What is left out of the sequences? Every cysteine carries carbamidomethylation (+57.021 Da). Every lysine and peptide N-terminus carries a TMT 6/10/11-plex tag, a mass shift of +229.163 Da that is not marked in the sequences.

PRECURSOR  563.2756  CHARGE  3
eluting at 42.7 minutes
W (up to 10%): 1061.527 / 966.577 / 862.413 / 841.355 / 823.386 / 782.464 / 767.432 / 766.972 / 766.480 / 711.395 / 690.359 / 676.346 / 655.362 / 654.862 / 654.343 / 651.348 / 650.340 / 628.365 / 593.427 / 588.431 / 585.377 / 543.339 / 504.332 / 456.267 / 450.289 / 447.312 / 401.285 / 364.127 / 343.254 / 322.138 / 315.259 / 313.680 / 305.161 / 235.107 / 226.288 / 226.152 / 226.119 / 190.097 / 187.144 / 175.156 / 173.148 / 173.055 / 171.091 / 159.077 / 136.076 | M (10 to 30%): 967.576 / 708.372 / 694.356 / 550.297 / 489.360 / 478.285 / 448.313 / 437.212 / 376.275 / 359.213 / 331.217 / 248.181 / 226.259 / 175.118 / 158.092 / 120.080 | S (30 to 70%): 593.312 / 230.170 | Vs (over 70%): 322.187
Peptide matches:
- TFDTNGDGTIDFR (secure)
Precursor mass error: -0.1 ppm; Explained intensity: 57%; Source protein: Hippocalcin-like protein 1 (HPCAL1, P37235); Measured neutral mass: 1686.805 Da; Residues the ladder does not order: N5-G6
Identified fragments: y2 at 322.187, b3 at 593.312, whole tag at 230.170, y1 at 175.118, b1 at 331.217, imm F at 120.080, y3 at 437.212, y6 at 708.372, b2 at 478.285, b4 at 694.356, y4 at 550.297, y1-NH3 at 158.092, b4-H2O at 676.346, y6-H2O at 690.359, y2-NH3 at 305.161, y5 at 651.348, a2 at 450.289, y8-H2O at 862.413, int(GT) at 159.077, y7 at 823.386, int(GD) at 173.055

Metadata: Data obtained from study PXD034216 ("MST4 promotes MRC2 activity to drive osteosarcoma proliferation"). Sample organism: Homo sapiens. The proteins were cleaved with trypsin. Setup: Orbitrap Fusion, HCD.